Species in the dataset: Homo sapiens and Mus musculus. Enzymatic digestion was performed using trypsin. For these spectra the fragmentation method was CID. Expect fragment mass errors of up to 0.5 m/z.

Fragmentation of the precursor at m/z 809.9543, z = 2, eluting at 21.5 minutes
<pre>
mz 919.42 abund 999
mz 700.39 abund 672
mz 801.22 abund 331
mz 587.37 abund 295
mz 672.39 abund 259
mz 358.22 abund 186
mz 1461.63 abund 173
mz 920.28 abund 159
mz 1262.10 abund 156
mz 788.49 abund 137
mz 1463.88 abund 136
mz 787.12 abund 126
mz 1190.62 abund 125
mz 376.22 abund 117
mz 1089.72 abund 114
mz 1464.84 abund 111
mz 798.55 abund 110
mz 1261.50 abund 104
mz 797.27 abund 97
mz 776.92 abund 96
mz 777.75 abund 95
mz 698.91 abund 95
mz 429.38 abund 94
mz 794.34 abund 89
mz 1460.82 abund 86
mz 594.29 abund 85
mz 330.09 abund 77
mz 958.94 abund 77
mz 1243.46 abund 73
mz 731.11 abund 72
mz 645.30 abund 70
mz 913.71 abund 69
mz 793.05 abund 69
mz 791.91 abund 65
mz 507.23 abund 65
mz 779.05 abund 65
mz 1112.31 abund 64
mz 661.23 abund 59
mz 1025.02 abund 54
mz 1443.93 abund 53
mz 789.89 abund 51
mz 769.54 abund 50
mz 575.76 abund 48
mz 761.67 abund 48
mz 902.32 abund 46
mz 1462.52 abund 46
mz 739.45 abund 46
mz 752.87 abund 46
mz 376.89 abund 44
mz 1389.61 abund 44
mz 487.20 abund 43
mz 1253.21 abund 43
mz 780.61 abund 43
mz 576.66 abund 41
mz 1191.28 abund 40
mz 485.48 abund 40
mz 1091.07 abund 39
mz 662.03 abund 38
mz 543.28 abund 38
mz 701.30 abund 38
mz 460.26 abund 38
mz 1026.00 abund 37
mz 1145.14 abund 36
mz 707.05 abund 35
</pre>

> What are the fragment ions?
ion	m/z
y1+ +K(+229.16)	376.22
y2+ +M	507.23
y3+ +S	594.29
y6+ +PNN	919.42
y6++	460.26
y8+ +GL	1089.72
y9+ +T	1190.62
y10+ +A	1261.50
b1+ +(+229.16)-Q	358.22
b2+ +A	429.38
b4+ +TG	587.37
b5+ +L	700.39
b6+ +P	797.27
a1+	330.09
a5+	672.39
a6+	769.54
parent-H2O++	801.22
b5+ isotope	701.30
y6+ isotope	920.28

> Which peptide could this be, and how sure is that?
{"(+229.16)-QATGLPNNSMK(+229.16)": "confident"}

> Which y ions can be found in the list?
y1, y2, y3, y6, y8, y9 and y10.

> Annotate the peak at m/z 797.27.
Assignment for m/z 797.27: b6+, i.e. the first 6 residues (QATGLP), charge 1+.

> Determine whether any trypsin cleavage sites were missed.
No, none.